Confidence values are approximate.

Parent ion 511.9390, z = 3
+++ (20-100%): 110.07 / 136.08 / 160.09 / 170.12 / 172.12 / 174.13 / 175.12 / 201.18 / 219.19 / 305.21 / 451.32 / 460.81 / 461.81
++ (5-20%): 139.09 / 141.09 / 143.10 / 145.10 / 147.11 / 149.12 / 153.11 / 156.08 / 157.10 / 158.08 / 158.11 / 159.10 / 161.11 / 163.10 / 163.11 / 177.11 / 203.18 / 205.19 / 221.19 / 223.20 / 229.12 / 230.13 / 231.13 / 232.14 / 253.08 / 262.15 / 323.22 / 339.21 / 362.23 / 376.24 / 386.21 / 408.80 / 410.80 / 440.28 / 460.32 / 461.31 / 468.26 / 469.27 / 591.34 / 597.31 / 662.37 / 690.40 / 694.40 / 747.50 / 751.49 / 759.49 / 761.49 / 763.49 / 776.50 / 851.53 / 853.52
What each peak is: y1+ +R (175.12), y2+ +G (232.14), y4+ +HV (468.26), y5+ +E (597.31), b4+ (591.34), b5+ +A (662.37), imm. H (110.07)
Best match: (itraq8)-AGSAAFQEHVGR
Estimated probability: 90%
PTMs: an iTRAQ 8-plex tag on the N-terminus; Calculated monoisotopic mass: 1532.8002 Da; Error: -3.3 ppm; Explained intensity: 12%; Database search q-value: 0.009; Organism: Penaeus vannamei; Neutral mass: 1532.795 Da

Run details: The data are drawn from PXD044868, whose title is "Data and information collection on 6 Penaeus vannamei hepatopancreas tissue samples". Sample organism: Penaeus vannamei. The sample: material: hepatopancreas; treatment: white spot syndrome virus infection; time: 12 h post infection. Proteins were proteolysed with trypsin. Tandem mass spectra were obtained on Q Exactive HF.